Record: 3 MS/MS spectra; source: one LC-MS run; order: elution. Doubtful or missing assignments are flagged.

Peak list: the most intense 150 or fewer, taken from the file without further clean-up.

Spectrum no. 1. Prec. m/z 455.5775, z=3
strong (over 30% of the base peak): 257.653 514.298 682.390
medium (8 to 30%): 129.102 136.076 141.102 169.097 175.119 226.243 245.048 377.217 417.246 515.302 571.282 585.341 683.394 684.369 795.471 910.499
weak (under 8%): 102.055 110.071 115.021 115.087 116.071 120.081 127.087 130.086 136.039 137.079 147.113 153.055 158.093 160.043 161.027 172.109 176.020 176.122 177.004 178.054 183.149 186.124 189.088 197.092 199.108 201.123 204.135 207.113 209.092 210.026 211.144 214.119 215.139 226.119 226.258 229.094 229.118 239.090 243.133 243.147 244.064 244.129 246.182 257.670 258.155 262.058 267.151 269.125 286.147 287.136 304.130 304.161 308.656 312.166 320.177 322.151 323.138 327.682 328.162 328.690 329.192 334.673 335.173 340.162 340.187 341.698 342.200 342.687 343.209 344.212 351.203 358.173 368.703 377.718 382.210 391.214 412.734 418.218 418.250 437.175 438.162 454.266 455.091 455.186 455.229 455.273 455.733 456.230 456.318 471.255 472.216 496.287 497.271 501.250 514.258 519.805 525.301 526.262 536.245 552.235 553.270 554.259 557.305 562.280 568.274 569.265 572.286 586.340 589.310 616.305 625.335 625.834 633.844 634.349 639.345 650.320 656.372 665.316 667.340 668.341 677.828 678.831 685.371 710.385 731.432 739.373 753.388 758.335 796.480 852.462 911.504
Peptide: unknown

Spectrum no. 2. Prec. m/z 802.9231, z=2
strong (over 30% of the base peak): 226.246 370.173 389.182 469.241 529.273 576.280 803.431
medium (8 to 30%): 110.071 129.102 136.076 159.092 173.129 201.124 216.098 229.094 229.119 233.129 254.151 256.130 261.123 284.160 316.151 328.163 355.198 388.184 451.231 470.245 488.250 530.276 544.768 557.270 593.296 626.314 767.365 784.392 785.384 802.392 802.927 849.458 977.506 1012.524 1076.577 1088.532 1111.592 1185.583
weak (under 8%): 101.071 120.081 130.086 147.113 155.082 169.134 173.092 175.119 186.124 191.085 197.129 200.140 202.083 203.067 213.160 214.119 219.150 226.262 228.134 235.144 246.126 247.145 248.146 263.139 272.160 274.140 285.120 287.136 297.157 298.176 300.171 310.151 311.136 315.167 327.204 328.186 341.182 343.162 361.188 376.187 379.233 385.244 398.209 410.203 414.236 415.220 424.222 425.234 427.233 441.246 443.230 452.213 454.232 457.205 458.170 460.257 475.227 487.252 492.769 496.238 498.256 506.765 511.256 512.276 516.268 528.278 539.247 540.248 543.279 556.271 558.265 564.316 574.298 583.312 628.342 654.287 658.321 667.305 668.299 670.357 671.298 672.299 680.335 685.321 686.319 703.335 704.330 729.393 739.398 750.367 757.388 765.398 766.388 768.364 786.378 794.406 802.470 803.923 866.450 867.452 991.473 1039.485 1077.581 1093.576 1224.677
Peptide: [Delta:H(2)C(2)]-IGSLDNITHVPGGGNK
Conf.: possible
Not ruled out: none close
Peak annotations: H immonium (110.07) | y1-H2O (129.10) | y1-NH3 (130.09) | y1 (147.11) | a2 (169.13) | b2 (197.13) | b3 (284.16) | b4-H2O (379.23) | b5 (512.28) | y6 (529.27) | y6 iso1 (530.28) | b6 (626.31) | y7 (628.34) | b7 (739.40) | y8 (765.40) | parent-NH3²⁺ (794.41) | parent²⁺ (802.93) | y9 (866.45) | y9 iso1 (867.45) | b9 (977.51) | b10 (1076.58) | b10 iso1 (1077.58) | y11 (1093.58)

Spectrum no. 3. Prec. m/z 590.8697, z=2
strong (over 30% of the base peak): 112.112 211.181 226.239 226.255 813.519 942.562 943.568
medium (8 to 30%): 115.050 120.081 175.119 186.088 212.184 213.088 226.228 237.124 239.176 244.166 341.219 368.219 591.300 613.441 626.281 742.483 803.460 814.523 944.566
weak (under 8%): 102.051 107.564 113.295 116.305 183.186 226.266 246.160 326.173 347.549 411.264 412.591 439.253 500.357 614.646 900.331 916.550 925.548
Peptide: [Delta:H(2)C(2)]-VLEAELLVLR
Conf.: likely
Not ruled out: none close
Peak annotations: y1 (175.12) | a2 (211.18) | a2 iso1 (212.18) | b2 (239.18) | b3 (368.22) | a4 (411.26) | b4 (439.25) | y4 (500.36) | y5 (613.44) | y6 (742.48) | y7 (813.52) | y7 iso1 (814.52) | y8 (942.56) | y8 iso1 (943.57) | y8 iso2 (944.57)

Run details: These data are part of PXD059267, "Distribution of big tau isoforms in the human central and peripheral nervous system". This one is from Homo sapiens. The study maps the distribution of big tau, a longer tau isoform containing exon 4a-long of MAPT, across human central and peripheral nervous tissues by mass spectrometry. These runs analyse tryptic digests of human spinal cord, sciatic nerve and brain tissue to confirm the big tau sequence. Peptides were generated by digestion with trypsin. Run on Orbitrap Exploris 480, fragmented with HCD.